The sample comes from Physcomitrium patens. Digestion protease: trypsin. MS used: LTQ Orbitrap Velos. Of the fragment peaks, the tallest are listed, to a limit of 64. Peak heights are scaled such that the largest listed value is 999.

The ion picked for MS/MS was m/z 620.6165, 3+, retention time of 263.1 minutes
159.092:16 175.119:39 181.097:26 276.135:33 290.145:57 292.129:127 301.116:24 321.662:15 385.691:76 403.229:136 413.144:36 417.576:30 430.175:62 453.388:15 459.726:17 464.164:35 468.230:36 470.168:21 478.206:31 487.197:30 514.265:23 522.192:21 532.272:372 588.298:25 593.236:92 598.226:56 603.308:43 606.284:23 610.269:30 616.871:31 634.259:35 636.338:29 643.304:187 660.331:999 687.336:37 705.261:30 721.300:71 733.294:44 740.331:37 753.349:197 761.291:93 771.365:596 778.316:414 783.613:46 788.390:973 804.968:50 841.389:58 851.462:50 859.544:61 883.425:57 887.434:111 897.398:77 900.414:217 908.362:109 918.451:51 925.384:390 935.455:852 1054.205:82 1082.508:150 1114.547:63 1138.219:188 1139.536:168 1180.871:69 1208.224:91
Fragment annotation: 159.092: immonium W; 175.119: y1; 276.135: int FQ; 290.145: y2; 292.129: b2; 301.116: int DQG; 321.662: y5-H2O²⁺; 385.691: y6-H2O²⁺; 403.229: y3; 430.175: int QWD; 468.230: y7²⁺; 478.206: b3; 487.197: int WDQG; 514.265: y4-H2O; 532.272: y4; 593.236: b4; 643.304: y5-NH3; 660.331: y5; 721.300: b5; 761.291: b6-NH3; 771.365: y6-NH3; 778.316: b6; 788.390: y6; 908.362: b7-NH3; 925.384: b7; 935.455: y7; 1139.536: y9
Assignment: YQWDQGFFQQEIDR
Confidence: 99%
Other contenders: none in contention
Molecular formula: C85H114N22O26
Mass error: +0.1 ppm
Matched intensity: 73%
Bond coverage: 12 of 13
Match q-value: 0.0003
Measured neutral mass: 1858.828 Da
Order not shown by the fragments: Y1-Q2